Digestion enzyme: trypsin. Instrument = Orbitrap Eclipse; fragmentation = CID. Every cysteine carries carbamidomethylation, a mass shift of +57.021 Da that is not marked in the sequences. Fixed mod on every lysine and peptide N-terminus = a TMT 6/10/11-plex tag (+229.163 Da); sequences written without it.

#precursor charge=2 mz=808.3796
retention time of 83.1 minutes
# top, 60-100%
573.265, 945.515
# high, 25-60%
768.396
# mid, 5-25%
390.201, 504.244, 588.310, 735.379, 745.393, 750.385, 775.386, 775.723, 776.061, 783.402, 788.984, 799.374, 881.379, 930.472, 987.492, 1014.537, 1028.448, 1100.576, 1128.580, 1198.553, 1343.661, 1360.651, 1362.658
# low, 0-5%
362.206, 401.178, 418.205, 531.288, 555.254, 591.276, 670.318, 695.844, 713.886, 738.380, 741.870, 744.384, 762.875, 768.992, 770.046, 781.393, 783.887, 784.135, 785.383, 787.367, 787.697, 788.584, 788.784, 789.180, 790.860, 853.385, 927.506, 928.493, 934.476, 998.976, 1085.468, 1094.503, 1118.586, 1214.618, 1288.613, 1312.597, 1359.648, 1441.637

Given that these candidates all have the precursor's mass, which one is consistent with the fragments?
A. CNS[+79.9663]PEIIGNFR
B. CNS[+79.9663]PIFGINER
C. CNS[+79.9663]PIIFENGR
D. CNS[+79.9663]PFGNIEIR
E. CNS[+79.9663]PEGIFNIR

Final answer: B, CNS[+79.9663]PIFGINER. b and y ions matched to peaks: 4 for A, 13 for B, 6 for C, 4 for D and 4 for E.

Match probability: 99%
Interpreted peaks:
| m/z | ion |
|---|---|
| 418.205 | y3 |
| 531.288 | y4 |
| 588.310 | y5 |
| 735.379 | y6 |
| 945.515 | y8 |
| 390.201 | b1 |
| 504.244 | b2 |
| 881.379 | b5 |
| 1028.448 | b6 |
| 1085.468 | b7 |
| 1198.553 | b8 |
| 1312.597 | b9 |
| 1441.637 | b10 |
| 401.178 | y3-NH3 |
| 927.506 | y8-H2O |
| 928.493 | y8-NH3 |
| 1014.537 | y9-H3PO4 |
| 1094.503 | y9-H2O |
| 1128.580 | y10-H3PO4 |
| 573.265 | b3-H3PO4 |
| 670.318 | b4-H3PO4 |
| 783.402 | b5-H3PO4 |
| 930.472 | b6-H3PO4 |
| 987.492 | b7-H3PO4 |
| 1100.576 | b8-H3PO4 |
| 1214.618 | b9-H3PO4 |
| 1343.661 | b10-H3PO4 |
| 362.206 | a1 |
| 853.385 | a5 |
| 799.374 | precursor-H2O²⁺ |